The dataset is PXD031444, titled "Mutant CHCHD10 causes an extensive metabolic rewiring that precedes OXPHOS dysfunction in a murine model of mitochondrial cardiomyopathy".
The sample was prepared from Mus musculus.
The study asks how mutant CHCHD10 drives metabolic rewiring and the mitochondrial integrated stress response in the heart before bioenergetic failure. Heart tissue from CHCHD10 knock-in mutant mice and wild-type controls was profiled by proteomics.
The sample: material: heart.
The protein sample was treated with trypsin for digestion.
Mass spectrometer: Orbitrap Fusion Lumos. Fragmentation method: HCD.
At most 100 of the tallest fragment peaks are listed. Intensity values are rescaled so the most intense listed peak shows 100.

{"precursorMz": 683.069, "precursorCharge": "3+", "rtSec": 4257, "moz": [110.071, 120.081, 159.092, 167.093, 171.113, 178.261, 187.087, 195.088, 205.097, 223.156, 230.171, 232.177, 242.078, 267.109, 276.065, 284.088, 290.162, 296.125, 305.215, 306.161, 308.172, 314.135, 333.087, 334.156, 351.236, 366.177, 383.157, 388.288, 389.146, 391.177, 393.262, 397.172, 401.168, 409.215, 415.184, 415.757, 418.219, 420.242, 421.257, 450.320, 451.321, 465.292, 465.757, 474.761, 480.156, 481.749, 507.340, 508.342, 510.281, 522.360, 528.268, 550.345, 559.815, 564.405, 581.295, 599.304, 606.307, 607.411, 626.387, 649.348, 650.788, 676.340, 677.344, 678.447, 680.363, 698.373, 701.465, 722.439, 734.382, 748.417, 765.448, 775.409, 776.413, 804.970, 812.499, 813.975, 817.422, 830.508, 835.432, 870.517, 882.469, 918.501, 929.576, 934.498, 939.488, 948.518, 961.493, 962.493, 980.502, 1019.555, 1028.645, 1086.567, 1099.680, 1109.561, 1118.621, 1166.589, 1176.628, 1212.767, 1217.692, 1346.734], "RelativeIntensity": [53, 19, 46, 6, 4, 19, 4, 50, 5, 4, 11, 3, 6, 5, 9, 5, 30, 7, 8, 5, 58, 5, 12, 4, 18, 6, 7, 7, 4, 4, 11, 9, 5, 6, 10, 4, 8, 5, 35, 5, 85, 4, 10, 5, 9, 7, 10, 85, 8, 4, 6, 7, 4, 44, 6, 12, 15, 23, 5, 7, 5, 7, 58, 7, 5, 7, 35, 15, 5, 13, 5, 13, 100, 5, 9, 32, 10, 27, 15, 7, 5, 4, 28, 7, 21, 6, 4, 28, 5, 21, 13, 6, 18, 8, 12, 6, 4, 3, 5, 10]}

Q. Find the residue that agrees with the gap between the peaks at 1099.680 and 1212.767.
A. A gap of 113.087 fits leucine or isoleucine (L/I), residue mass 113.084.

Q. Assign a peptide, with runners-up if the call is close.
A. {"HGLLPSETIAVVEHIK[TMTpro]": "almost certain"}

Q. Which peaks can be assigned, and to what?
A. 110.071 is imm(H), 167.093 is a2, 171.113 is int(GL), 195.088 is b2, 267.109 is int(EH), 290.162 is b3-H2O, 296.125 is int(PSE-H2O), 305.215 is intact tag, 308.172 is b3, 314.135 is int(PSE), 351.236 is y3^2, 366.177 is int(VEH), 393.262 is a4, 409.215 is b8-H2O^2, 415.184 is int(PSET), 415.757 is y4^2, 418.219 is b8^2, 421.257 is b4, 451.321 is y1, 465.292 is y5^2, 465.757 is b9-H2O^2, 474.761 is b9^2, 510.281 is b10^2, 528.268 is int(PSETI), 550.345 is y7^2, 559.815 is b11^2, 564.405 is y2, 599.304 is int(PSETIA), 701.465 is y3, 734.382 is b7, 765.448 is y11^2, 804.970 is y12-H2O^2, 812.499 is y4-H2O, 813.975 is y12^2, 817.422 is b8-H2O, 830.508 is y4, 835.432 is b8, 870.517 is y13^2, 929.576 is y5, 948.518 is b9, 1019.555 is b10, 1028.645 is y6, 1099.680 is y7, 1118.621 is b11, 1212.767 is y8, 1217.692 is b12, 1346.734 is b13